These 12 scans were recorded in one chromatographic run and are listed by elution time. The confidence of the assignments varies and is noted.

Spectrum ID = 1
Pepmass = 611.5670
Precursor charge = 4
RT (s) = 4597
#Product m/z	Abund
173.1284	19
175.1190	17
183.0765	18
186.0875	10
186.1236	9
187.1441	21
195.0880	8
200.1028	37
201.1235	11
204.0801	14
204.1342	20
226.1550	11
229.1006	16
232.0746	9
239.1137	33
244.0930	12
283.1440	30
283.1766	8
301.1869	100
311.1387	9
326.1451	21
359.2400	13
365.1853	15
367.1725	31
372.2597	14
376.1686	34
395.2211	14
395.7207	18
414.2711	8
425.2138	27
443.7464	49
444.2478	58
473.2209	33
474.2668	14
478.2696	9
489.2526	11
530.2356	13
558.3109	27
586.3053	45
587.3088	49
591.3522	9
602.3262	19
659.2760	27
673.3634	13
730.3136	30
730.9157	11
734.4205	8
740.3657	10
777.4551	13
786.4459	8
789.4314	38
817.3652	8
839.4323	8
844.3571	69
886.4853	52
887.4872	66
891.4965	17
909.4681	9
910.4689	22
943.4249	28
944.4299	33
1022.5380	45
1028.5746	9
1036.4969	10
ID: STHVPVGEDQVQHLELAQDLAR with an M+1 precursor (90%)
Organism: Dicentrarchus labrax; Residues whose order the peaks leave open: S1-H3, P5-H13, L14-E15, L20-A21
Fragment annotation: y1 = 175.1190 | y3 = 359.2400 | y4 = 474.2668 | y5 = 602.3262 | y6 = 673.3634 | y7 = 786.4459 | y9 = 1028.5746 | b3 = 326.1451 | b4 = 425.2138

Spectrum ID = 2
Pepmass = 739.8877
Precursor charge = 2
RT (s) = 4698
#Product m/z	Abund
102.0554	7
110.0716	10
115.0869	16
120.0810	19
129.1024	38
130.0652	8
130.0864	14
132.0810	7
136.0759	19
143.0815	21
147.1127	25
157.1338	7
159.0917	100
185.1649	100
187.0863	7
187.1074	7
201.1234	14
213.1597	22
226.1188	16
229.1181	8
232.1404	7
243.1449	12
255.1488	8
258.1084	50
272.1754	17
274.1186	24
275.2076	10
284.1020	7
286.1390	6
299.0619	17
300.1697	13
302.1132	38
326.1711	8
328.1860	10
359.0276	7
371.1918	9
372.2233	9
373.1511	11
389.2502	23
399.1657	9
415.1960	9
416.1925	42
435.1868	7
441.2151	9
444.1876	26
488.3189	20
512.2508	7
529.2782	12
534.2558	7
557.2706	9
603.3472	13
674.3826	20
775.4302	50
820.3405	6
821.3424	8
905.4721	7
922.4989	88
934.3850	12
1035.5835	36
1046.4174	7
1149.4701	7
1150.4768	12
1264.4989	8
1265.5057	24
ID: AADWLFTADVNKK (99%)
Organism: Dicentrarchus labrax; Residues whose order the peaks leave open: none
Fragment annotation: y1 = 147.1127 | y2 = 275.2076 | y3 = 389.2502 | y4 = 488.3189 | y5 = 603.3472 | y6 = 674.3826 | y7 = 775.4302 | y8 = 922.4989 | y9 = 1035.5835 | b2 = 143.0815 | b3 = 258.1084 | b4 = 444.1876 | b5 = 557.2706 | y1-H2O = 129.1024 | y1-NH3 = 130.0864 | y3-NH3 = 372.2233 | y8-NH3 = 905.4721 | a2 = 115.0869 | a4 = 416.1925 | a5 = 529.2782 | internal-NK = 243.1449 | internal-WL-CO = 272.1754 | internal-DW-CO = 274.1186 | internal-ADV = 286.1390 | internal-WL = 300.1697 | internal-DW = 302.1132 | internal-ADW = 373.1511 | internal-DWL = 415.1960 | internal-FTAD = 435.1868 | F immonium = 120.0810 | W immonium = 159.0917

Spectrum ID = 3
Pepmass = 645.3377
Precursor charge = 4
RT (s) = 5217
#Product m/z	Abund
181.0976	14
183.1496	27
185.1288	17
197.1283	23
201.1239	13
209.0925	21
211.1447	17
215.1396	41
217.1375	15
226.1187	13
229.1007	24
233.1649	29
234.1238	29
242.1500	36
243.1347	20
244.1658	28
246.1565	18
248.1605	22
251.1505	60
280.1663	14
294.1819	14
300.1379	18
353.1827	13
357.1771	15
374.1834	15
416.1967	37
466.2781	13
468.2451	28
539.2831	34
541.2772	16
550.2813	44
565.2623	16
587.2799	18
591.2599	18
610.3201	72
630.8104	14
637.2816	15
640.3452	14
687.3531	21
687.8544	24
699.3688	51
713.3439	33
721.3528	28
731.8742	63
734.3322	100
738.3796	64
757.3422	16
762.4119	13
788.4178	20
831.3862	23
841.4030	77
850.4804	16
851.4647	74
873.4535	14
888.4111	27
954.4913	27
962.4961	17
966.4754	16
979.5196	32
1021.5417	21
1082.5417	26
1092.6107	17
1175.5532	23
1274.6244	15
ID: VAVTSHAYHPQSLALLGPPMMEAR with an M+2 precursor (90%)
Organism: Dicentrarchus labrax; Residues whose order the peaks leave open: V1-H9, P10-A14, M20-E22, A23-R24
Fragment annotation: y2 = 246.1565 | y5 = 637.2816 | y6 = 734.3322 | y7 = 831.3862 | y7^2 = 416.1967 | y8 = 888.4111 | b9 = 966.4754 | b14^2 = 731.8742 | b15^2 = 788.4178 | b12-H2O^2 = 630.8104 | b13-H2O^2 = 687.3531 | b13-H2O^2+i = 687.8544

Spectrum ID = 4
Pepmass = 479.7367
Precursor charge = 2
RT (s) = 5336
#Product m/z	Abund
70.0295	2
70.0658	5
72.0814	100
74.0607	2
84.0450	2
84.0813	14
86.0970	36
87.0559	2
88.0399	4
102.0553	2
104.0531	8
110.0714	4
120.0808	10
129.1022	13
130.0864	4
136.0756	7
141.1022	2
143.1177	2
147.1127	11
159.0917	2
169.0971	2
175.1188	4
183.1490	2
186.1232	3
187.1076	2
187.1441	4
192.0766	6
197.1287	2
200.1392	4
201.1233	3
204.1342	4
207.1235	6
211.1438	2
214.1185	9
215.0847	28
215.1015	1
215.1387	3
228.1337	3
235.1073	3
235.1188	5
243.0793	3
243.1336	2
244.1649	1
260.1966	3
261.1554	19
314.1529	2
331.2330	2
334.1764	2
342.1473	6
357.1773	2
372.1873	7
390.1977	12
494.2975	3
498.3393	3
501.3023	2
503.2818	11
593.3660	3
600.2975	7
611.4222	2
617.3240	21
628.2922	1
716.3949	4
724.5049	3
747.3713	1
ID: C[Pyro-carbamidomethyl]VVNLEGGK (75%)
Fragment annotation: y1 = 147.1127 | y2 = 204.1342 | y3 = 261.1554 | y4 = 390.1977 | y5 = 503.2818 | y6 = 617.3240 | y7 = 716.3949 | b2 = 243.0793 | b3 = 342.1473 | y1-H2O = 129.1022 | y1-NH3 = 130.0864 | y2-H2O = 186.1232 | y2-NH3 = 187.1076 | y4-H2O = 372.1873 | y6-NH3 = 600.2975 | a2 = 215.0847 | a3 = 314.1529 | internal-NL-CO = 200.1392 | internal-VN = 214.1185 | internal-LE-CO = 215.1387 | internal-NL = 228.1337 | internal-LE = 243.1336 | internal-NLE = 357.1773 | V immonium = 72.0814 | E-H2O immonium = 84.0450 | K-NH3 immonium = 84.0813 | L/I immonium = 86.0970 | N immonium = 87.0559 | E immonium = 102.0553

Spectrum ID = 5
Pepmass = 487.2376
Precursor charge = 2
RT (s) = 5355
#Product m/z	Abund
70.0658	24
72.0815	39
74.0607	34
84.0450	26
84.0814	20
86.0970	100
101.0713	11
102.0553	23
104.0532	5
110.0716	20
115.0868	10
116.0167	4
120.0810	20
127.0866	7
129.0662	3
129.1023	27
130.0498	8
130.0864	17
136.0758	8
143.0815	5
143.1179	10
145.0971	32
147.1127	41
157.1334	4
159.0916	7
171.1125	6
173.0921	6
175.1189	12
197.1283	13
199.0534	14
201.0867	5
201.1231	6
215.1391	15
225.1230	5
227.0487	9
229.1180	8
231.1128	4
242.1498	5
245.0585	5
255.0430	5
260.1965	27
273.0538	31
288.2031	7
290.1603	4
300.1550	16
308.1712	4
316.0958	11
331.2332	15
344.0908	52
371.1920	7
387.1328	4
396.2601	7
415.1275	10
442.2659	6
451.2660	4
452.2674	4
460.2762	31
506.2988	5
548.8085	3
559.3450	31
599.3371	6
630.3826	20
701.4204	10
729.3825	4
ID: C[Pyro-carbamidomethyl]EAAVEALK (75%)
Fragment annotation: y1 = 147.1127 | y2 = 260.1965 | y3 = 331.2332 | y4 = 460.2762 | y5 = 559.3450 | y6 = 630.3826 | y7 = 701.4204 | b2 = 273.0538 | b3 = 344.0908 | b4 = 415.1275 | y1-H2O = 129.1023 | y1-NH3 = 130.0864 | y4-H2O = 442.2659 | b2-H2O = 255.0430 | a1 = 116.0167 | a2 = 245.0585 | a3 = 316.0958 | a4 = 387.1328 | internal-AA-CO = 115.0868 | internal-AA = 143.0815 | internal-AV-CO = 143.1179 | internal-AV = 171.1125 | internal-EA-CO = 173.0921 | internal-EA = 201.0867 | internal-VE-CO = 201.1231 | internal-VE = 229.1180 | internal-AAV = 242.1498 | internal-AVE = 300.1550 | internal-EAAV = 371.1920 | V immonium = 72.0815 | E-H2O immonium = 84.0450 | K-NH3 immonium = 84.0814 | L/I immonium = 86.0970 | E immonium = 102.0553

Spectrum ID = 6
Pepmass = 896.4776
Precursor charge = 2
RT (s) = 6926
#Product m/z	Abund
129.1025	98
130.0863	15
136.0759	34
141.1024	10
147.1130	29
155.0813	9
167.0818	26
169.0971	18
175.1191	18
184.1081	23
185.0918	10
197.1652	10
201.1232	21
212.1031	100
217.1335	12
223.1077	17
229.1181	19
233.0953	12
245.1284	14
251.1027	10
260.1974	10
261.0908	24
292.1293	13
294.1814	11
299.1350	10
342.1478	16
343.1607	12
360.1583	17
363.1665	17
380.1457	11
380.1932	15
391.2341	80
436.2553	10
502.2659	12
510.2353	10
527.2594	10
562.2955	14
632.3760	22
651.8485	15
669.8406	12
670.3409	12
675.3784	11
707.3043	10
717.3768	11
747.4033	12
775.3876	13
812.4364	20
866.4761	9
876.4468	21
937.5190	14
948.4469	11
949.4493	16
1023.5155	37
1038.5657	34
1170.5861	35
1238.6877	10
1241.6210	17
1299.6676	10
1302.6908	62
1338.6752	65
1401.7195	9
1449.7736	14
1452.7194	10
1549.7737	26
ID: KIPNPAFFEDLQPFK with an M+1 precursor (99%)
Organism: Dicentrarchus labrax; Residues whose order the peaks leave open: K1-I2, L11-Q12
Fragment annotation: y1 = 147.1130 | y2 = 294.1814 | y3 = 391.2341 | y5 = 632.3760 | y6 = 747.4033 | y7 = 876.4468 | y8 = 1023.5155 | y9 = 1170.5861 | y10 = 1241.6210 | y11 = 1338.6752 | y11^2 = 669.8406 | y12 = 1452.7194 | y13 = 1549.7737 | y13^2 = 775.3876 | y1-H2O = 129.1025 | y1-NH3 = 130.0863 | y4-NH3 = 502.2659 | b4-NH3 = 436.2553 | internal-PNPA = 380.1932 | internal-PNPAF = 527.2594 | internal-PAFFED = 707.3043 | y11^2+i = 670.3409

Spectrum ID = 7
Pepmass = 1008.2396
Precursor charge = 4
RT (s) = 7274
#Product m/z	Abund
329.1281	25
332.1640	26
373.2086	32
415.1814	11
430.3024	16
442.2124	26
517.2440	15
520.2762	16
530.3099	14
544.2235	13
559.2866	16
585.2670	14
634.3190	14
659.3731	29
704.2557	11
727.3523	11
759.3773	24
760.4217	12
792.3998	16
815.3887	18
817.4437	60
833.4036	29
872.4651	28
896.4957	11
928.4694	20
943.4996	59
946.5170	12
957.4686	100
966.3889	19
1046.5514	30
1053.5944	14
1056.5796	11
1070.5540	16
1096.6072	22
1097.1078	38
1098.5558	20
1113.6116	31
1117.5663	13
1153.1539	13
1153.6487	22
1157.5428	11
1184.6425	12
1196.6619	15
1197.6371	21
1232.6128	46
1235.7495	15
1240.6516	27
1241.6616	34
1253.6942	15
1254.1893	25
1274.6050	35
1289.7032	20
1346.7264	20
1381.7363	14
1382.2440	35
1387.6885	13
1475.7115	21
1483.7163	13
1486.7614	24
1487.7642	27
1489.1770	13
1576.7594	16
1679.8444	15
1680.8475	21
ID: VLPAC[Carbamidomethyl]LPEKDYTVPSETEC[Carbamidomethyl]YVTGWGETQGTGGDGLLK with an M+2 precursor (90%)
Organism: Dicentrarchus labrax; Residues whose order the peaks leave open: V1-T12, P14-V21, G23-W24, G25-E26, T27-Q28, G31-D33, G34-K37
Fragment annotation: y4 = 430.3024 | y7 = 659.3731 | y8 = 760.4217 | y9 = 817.4437 | y11 = 1046.5514 | y13 = 1232.6128 | y15 = 1475.7115 | y16 = 1576.7594 | b12 = 1387.6885 | b13 = 1486.7614 | y10-NH3 = 928.4694 | internal-PAC[Carbamidomethyl] = 329.1281 | internal-PSET = 415.1814 | internal-LPAC[Carbamidomethyl] = 442.2124 | internal-PSETE = 544.2235 | internal-PSETEC[Carbamidomethyl] = 704.2557 | b13+i = 1487.7642

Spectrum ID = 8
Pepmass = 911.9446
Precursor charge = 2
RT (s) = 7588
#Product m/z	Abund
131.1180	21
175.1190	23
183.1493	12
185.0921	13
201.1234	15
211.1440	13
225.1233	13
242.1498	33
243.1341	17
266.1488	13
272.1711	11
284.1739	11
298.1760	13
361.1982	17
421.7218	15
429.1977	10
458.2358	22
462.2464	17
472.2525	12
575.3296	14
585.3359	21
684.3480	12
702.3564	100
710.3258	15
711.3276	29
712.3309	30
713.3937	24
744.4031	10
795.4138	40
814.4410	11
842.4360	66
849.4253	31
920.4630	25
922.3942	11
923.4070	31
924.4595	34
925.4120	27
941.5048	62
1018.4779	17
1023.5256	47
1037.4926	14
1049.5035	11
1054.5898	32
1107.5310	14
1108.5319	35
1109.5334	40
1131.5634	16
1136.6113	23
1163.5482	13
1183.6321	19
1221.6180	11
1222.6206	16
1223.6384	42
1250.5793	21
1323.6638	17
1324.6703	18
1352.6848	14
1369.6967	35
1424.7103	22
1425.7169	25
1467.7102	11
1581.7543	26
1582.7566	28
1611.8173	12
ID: LQNDESLVEGYLTWR (90%)
Organism: Dicentrarchus labrax; Residues whose order the peaks leave open: L1-Q2, G10-Y11
Fragment annotation: y1 = 175.1190 | y2 = 361.1982 | y3 = 462.2464 | y4 = 575.3296 | y6 = 795.4138 | y7 = 924.4595 | y8 = 1023.5256 | y9 = 1136.6113 | y10 = 1223.6384 | y11 = 1352.6848 | y12 = 1467.7102 | y13 = 1581.7543 | b2 = 242.1498 | b2-NH3 = 225.1233 | y13+i = 1582.7566

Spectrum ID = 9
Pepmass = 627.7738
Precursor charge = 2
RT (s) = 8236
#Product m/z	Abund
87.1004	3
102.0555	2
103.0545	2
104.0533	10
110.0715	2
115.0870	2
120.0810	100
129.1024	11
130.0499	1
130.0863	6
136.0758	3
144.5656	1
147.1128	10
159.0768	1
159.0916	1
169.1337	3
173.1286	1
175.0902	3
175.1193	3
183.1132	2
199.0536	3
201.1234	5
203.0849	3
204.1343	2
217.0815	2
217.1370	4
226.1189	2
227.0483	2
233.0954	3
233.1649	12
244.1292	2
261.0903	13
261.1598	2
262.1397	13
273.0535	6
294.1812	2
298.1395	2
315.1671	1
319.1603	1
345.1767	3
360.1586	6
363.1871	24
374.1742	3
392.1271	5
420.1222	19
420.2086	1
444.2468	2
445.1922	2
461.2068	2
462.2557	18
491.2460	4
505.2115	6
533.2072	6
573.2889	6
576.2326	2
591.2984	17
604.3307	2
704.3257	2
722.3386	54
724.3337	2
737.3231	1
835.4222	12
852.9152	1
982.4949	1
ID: C[Pyro-carbamidomethyl]EFIMEVTDK (75%)
Fragment annotation: y1 = 147.1128 | y2 = 262.1397 | y3 = 363.1871 | y4 = 462.2557 | y5 = 591.2984 | y6 = 722.3386 | y7 = 835.4222 | y8 = 982.4949 | b2 = 273.0535 | b3 = 420.1222 | b4 = 533.2072 | y1-H2O = 129.1024 | y1-NH3 = 130.0863 | y2-H2O = 244.1292 | y3-H2O = 345.1767 | y4-H2O = 444.2468 | y5-H2O = 573.2889 | y6-H2O = 704.3257 | a3 = 392.1271 | a4 = 505.2115 | internal-VT-CO = 173.1286 | internal-VT-H2O = 183.1132 | internal-VT = 201.1234 | internal-TD = 217.0815 | internal-ME-CO = 233.0954 | internal-FI-CO = 233.1649 | internal-ME = 261.0903 | internal-FI = 261.1598 | internal-MEV = 360.1586 | internal-IME = 374.1742 | internal-EVTD = 445.1922 | internal-MEVT = 461.2068 | E immonium = 102.0555 | M immonium = 104.0533 | F immonium = 120.0810

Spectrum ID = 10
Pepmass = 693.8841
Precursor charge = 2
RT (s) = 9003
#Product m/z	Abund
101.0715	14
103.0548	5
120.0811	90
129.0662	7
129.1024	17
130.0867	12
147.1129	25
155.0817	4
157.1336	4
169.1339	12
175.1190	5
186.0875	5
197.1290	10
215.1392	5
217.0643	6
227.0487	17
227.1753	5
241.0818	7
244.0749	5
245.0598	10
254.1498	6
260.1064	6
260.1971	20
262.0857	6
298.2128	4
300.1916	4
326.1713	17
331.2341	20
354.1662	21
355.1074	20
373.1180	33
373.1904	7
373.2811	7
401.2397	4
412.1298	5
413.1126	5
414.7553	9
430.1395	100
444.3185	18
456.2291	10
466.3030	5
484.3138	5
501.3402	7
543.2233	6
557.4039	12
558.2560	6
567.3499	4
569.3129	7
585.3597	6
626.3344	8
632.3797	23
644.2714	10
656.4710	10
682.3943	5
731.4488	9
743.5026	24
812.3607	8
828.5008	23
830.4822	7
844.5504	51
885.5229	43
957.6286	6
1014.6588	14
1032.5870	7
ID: C[Pyro-carbamidomethyl]TQGLTSVLLALK (75%)
Fragment annotation: y1 = 147.1129 | y2 = 260.1971 | y3 = 331.2341 | y4 = 444.3185 | y5 = 557.4039 | y6 = 656.4710 | y7 = 743.5026 | y8 = 844.5504 | y9 = 957.6286 | y10 = 1014.6588 | b2 = 245.0598 | b3 = 373.1180 | b4 = 430.1395 | b5 = 543.2233 | b6 = 644.2714 | y1-H2O = 129.1024 | y1-NH3 = 130.0867 | b2-H2O = 227.0487 | b3-H2O = 355.1074 | b4-H2O = 412.1298 | b4-NH3 = 413.1126 | b8-H2O = 812.3607 | a2 = 217.0643 | internal-QG = 186.0875 | internal-LT-H2O = 197.1290 | internal-LT = 215.1392 | internal-LL = 227.1753 | internal-LLA = 298.2128 | internal-SVL = 300.1916 | internal-LTSV = 401.2397 | Q immonium = 101.0715

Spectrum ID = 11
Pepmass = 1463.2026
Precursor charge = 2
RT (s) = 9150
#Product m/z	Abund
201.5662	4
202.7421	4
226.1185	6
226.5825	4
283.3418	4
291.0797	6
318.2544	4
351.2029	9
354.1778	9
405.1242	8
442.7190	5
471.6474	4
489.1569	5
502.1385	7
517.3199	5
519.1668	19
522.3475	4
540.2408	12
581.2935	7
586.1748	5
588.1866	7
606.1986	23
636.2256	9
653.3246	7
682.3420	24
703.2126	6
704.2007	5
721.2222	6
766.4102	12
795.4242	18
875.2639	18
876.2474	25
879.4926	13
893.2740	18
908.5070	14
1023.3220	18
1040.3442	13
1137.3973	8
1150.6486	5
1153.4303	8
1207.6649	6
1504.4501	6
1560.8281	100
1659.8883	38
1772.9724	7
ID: C[Pyro-carbamidomethyl]FNNSDGDFLIVPQQGEILITTEFGK (75%)
Fragment annotation: y3 = 351.2029 | y5 = 581.2935 | y6 = 682.3420 | y7 = 795.4242 | y8 = 908.5070 | y10 = 1150.6486 | y11 = 1207.6649 | y14 = 1560.8281 | y15 = 1659.8883 | y16 = 1772.9724 | b2 = 291.0797 | b3 = 405.1242 | b4 = 519.1668 | b5 = 606.1986 | b6 = 721.2222 | b8 = 893.2740 | b9 = 1040.3442 | b10 = 1153.4303 | b4-NH3 = 502.1385 | b5-H2O = 588.1866 | b6-H2O = 703.2126 | b6-NH3 = 704.2007 | b8-H2O = 875.2639 | b8-NH3 = 876.2474 | b9-NH3 = 1023.3220 | internal-PQ = 226.1185 | internal-PQQ = 354.1778 | internal-PQQGE = 540.2408 | internal-PQQGEI = 653.3246

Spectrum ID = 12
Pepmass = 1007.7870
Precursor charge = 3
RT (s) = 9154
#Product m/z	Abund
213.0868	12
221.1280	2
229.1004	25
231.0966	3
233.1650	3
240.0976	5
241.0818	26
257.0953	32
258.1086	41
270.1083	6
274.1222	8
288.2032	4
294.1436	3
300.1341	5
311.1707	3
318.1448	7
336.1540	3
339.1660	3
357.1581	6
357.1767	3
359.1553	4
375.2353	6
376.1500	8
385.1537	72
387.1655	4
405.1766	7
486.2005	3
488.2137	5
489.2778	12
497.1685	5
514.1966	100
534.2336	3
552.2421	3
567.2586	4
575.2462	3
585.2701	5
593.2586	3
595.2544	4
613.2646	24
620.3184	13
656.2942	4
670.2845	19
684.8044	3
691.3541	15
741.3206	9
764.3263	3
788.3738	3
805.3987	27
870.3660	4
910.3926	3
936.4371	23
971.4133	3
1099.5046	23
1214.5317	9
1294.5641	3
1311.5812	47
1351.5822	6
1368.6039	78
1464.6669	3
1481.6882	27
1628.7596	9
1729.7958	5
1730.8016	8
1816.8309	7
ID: C[Pyro-carbamidomethyl]LQEVGAETSFSTFLGPDYMNAMNSLR (75%)
Fragment annotation: y2 = 288.2032 | y3 = 375.2353 | y4 = 489.2778 | y5 = 620.3184 | y6 = 691.3541 | y7 = 805.3987 | y8 = 936.4371 | y9 = 1099.5046 | y10 = 1214.5317 | y11 = 1311.5812 | y11^2 = 656.2942 | y12 = 1368.6039 | y12^2 = 684.8044 | y13 = 1481.6882 | y14 = 1628.7596 | y15 = 1729.7958 | y16 = 1816.8309 | b2 = 257.0953 | b3 = 385.1537 | b4 = 514.1966 | b5 = 613.2646 | b6 = 670.2845 | b7 = 741.3206 | b8 = 870.3660 | b9 = 971.4133 | y7-NH3 = 788.3738 | y11-NH3 = 1294.5641 | y12-NH3 = 1351.5822 | y13-NH3 = 1464.6669 | b4-NH3 = 497.1685 | b5-H2O = 595.2544 | a2 = 229.1004 | a3 = 357.1581 | a4 = 486.2005 | a5 = 585.2701 | internal-PD = 213.0868 | internal-ET = 231.0966 | internal-QE-H2O = 240.0976 | internal-QE = 258.1086 | internal-GPD = 270.1083 | internal-TSF-H2O = 318.1448 | internal-TSF = 336.1540 | internal-QEV-H2O = 339.1660 | internal-QEV = 357.1767 | internal-GAET = 359.1553 | internal-PDY = 376.1500 | y15+i = 1730.8016

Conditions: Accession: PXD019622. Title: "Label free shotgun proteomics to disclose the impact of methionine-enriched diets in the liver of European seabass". Organism: Dicentrarchus labrax. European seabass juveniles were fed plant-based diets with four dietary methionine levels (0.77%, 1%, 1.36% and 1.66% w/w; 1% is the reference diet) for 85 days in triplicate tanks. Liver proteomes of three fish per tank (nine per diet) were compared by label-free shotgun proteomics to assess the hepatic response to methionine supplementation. Conditions of this sample: material: liver; time: 85 days of feeding. The protease used was trypsin. For these measurements the instrument was Q Exactive.